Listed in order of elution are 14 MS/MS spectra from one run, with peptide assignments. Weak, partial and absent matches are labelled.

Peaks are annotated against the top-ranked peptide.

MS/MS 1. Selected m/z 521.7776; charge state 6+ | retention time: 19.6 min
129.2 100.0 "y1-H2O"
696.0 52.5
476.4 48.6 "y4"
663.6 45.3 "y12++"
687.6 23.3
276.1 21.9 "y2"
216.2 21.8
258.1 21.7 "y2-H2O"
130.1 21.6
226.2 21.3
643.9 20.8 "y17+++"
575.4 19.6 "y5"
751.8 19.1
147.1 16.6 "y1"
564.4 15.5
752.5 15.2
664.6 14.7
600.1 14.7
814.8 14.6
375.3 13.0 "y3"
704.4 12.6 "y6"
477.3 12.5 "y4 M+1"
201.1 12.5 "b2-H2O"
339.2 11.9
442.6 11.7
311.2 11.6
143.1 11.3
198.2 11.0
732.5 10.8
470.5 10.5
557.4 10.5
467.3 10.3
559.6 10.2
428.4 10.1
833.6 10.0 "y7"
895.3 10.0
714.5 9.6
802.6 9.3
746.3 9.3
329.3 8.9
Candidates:
1. MSKPGAISTPVKHVDDHPPKAVEEVTVEK (90%)
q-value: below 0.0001

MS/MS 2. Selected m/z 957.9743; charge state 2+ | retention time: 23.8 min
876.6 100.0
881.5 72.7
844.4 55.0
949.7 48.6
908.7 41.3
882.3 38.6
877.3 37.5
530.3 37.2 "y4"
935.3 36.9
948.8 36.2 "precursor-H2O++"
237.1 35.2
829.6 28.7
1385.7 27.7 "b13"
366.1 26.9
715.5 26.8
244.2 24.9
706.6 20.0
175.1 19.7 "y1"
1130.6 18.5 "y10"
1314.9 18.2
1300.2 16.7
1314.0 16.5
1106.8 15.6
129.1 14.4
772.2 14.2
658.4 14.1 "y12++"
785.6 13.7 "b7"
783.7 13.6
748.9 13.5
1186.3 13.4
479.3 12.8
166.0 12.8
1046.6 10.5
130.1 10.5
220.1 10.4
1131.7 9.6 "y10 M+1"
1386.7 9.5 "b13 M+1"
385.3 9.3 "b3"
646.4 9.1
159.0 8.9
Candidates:
1. LRDSQGQPSGPFDNQIR (90%)
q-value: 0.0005

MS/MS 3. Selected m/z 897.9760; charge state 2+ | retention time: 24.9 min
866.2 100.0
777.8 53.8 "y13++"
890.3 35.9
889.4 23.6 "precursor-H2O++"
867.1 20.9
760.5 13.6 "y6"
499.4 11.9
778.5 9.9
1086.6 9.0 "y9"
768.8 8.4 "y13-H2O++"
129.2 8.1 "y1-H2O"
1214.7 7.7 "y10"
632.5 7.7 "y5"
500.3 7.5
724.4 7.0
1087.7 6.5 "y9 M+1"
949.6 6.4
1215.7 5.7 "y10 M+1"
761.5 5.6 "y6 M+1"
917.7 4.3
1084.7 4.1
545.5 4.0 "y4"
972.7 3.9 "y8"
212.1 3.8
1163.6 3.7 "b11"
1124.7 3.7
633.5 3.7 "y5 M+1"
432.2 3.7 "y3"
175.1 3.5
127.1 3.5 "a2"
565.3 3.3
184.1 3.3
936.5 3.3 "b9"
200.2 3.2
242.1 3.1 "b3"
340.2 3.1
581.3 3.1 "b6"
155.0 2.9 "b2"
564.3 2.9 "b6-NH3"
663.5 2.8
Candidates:
1. GPSPNQQNIVQSLREK (99%)
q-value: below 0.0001

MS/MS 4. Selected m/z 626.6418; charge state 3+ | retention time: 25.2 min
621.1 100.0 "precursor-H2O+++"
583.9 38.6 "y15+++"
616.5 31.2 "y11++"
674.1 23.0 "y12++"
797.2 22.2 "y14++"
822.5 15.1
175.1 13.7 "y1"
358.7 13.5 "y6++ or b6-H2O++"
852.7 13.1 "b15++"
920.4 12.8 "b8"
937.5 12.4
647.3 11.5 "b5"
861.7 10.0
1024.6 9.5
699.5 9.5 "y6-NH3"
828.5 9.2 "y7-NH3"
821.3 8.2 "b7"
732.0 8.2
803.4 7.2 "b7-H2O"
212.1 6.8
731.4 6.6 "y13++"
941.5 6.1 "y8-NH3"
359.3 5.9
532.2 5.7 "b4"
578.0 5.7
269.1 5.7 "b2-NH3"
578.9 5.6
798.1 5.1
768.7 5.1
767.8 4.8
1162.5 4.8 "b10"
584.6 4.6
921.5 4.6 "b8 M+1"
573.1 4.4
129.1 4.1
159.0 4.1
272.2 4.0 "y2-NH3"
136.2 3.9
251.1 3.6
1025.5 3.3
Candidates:
1. ERMDDSSVLEATRVNR (99%)
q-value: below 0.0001

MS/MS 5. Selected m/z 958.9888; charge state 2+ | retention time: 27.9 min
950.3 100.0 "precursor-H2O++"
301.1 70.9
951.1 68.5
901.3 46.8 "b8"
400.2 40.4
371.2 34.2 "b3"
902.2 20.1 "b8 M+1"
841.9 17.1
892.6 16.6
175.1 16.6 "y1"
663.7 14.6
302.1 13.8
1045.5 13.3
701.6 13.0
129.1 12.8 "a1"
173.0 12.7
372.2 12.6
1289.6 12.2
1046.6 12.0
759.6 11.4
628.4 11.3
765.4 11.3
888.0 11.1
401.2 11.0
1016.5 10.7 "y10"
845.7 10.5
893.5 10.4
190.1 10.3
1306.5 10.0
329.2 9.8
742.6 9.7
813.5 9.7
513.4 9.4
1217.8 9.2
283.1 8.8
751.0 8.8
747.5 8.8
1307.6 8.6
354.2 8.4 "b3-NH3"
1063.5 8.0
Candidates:
1. RVDSNETVSPSSLPSSVR (60%)

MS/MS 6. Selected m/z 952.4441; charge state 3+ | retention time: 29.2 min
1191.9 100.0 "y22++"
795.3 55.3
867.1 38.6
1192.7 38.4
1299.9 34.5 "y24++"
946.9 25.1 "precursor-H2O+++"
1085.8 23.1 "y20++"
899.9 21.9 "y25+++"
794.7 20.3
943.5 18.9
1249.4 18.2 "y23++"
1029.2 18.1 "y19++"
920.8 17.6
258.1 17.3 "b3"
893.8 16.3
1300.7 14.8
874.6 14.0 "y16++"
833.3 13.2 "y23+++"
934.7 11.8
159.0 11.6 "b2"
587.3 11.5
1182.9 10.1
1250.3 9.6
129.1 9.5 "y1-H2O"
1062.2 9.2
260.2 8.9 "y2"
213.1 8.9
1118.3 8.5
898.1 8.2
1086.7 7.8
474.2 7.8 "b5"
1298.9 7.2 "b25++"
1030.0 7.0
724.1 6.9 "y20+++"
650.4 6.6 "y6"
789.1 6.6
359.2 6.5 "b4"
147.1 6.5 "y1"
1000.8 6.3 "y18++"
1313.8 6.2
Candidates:
1. SAVTDPDLGHDGRVSSHCELESSSELK (90%)
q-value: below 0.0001

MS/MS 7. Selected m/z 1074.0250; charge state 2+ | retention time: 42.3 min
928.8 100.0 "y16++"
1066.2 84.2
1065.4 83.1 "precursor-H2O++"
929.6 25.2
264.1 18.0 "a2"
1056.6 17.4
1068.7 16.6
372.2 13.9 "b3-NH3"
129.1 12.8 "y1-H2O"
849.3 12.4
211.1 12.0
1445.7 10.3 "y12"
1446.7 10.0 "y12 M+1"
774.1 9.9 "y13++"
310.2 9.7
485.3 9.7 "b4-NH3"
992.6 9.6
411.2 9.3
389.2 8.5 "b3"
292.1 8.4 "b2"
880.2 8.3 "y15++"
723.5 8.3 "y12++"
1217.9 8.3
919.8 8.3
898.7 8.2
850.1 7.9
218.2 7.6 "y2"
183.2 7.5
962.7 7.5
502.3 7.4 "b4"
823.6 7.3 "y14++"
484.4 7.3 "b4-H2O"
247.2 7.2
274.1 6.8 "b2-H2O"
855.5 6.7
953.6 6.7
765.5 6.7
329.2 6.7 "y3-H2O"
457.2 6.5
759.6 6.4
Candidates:
1. QYPLVTPNEERNVMEEAK (90%)
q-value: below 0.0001

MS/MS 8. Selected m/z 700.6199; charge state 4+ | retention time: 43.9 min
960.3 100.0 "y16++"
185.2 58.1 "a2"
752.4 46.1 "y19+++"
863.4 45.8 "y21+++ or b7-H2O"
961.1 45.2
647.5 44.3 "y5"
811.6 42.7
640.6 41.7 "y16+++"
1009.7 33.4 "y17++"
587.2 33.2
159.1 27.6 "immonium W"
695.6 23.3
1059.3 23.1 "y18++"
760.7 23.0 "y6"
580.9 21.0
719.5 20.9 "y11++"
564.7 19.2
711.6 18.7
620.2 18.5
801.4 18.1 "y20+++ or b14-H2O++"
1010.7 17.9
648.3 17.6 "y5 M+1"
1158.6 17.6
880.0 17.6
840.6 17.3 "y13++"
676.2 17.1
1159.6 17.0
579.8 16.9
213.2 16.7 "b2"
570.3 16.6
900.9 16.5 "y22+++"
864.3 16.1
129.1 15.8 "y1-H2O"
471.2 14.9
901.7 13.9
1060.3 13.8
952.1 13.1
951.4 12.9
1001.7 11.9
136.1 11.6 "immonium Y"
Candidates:
1. VIWFHVVPAANKEQYEQLSQREK (99%)
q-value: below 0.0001

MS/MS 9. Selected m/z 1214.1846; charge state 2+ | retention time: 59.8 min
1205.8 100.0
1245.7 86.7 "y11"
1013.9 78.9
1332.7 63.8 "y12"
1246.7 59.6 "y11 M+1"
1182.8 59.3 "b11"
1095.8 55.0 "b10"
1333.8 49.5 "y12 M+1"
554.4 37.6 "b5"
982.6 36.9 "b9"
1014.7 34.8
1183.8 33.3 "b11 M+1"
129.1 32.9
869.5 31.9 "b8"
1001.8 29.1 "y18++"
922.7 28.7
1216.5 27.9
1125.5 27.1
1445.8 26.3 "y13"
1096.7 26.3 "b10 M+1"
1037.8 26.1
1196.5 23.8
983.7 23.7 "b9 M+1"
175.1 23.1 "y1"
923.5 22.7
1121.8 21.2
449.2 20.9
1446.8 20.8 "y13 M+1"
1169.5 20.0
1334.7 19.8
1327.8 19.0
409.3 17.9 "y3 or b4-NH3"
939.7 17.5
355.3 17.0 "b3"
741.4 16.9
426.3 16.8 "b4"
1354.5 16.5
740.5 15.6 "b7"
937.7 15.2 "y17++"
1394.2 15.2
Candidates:
1. KIIAKGEELLSPLNLEQAAYAR (90%)
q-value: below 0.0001

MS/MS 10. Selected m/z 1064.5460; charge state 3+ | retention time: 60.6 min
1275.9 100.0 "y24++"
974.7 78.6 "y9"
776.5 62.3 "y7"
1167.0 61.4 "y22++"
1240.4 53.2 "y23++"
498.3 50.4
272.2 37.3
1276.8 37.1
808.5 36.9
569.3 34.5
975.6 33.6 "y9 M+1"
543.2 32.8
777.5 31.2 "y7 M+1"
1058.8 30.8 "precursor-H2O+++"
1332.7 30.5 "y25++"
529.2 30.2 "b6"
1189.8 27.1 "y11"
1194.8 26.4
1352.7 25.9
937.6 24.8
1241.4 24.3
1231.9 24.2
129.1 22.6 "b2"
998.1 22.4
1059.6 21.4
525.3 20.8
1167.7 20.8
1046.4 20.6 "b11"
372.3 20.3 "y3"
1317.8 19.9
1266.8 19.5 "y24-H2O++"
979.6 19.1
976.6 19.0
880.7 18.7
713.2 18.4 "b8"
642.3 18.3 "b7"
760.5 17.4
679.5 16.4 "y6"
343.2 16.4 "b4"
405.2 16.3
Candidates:
1. GAVDDAIAFGEKTDQEGLNASQPTPPPLPKK (90%)
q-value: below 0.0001

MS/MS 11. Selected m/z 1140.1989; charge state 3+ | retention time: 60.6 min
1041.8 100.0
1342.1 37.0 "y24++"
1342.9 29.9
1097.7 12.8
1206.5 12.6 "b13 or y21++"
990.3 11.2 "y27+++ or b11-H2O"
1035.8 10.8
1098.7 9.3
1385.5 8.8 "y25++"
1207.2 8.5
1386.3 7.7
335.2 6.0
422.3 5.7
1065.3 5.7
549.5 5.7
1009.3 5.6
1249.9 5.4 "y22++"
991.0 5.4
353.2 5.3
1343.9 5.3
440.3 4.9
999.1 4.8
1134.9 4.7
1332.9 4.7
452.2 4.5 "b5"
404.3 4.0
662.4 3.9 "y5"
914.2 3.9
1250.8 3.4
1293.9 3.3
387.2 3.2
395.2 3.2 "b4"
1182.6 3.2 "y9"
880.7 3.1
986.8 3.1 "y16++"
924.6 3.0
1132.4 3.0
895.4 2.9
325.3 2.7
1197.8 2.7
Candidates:
1. (pyro)-QDAPGPTSPSSPTAVASTQSAEWNKYDDRLMK (90%)
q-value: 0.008

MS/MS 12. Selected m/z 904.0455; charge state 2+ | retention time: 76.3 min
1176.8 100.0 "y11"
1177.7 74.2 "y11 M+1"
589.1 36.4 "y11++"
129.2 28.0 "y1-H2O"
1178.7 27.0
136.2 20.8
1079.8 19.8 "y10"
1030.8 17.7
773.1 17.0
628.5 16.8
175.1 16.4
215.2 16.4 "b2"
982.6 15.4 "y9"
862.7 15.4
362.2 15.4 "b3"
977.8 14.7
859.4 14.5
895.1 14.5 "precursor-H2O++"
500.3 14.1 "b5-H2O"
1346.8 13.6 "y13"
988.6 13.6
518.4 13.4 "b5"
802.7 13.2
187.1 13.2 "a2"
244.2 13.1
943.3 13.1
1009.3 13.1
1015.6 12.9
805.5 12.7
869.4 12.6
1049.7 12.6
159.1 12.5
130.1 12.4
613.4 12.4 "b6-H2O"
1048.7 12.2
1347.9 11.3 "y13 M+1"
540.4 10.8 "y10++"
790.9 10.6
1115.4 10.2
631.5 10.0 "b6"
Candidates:
1. TLFVGLPPPADRVAILK (90%)
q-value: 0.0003

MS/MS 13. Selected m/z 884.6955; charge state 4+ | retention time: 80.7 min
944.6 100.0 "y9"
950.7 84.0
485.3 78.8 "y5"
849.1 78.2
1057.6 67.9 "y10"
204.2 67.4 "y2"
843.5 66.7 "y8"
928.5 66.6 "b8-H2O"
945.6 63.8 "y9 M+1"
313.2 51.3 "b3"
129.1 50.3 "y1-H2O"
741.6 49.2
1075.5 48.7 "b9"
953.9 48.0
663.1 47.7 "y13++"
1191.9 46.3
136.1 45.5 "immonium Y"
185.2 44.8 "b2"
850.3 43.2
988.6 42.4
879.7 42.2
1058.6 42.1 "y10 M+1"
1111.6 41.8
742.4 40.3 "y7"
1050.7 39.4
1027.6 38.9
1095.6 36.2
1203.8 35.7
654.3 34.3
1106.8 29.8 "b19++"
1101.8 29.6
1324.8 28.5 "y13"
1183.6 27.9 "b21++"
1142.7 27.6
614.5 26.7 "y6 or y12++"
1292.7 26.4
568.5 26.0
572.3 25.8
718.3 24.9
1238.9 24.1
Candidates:
1. LAQPPEFYEEAKLDDTSYNPGLLTTQEPAIGK (90%)
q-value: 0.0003

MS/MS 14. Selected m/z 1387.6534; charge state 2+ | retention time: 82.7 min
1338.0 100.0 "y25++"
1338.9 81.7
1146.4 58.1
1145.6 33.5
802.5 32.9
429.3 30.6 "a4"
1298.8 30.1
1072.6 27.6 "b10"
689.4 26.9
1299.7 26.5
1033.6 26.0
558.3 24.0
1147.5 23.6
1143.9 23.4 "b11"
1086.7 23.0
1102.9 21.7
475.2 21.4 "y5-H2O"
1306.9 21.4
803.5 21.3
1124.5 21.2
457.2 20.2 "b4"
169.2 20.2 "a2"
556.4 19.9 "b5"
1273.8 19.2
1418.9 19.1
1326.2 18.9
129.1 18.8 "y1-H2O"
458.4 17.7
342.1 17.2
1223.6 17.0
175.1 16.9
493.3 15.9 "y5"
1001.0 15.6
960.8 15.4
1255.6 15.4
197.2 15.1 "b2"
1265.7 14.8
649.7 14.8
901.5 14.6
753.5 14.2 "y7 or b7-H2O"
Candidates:
1. VPPYVNTATEASSPESDFEFIASSTK (90%)
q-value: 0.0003

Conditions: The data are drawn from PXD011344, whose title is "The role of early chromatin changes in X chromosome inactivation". Species: Mus musculus. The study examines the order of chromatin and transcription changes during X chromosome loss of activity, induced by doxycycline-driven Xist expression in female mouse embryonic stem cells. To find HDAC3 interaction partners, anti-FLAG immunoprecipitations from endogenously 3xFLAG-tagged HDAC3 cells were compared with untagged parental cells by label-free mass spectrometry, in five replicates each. Sample details: strain: TX1072 female embryonic stem cell line or derived clone; material: embryonic stem cell nuclear extract; extract: anti-FLAG immunoprecipitation, on-bead digest. Digestion: trypsin. Data were collected with HCD fragmentation on Orbitrap Fusion. The fragment scans are low resolution (about ±0.5 m/z).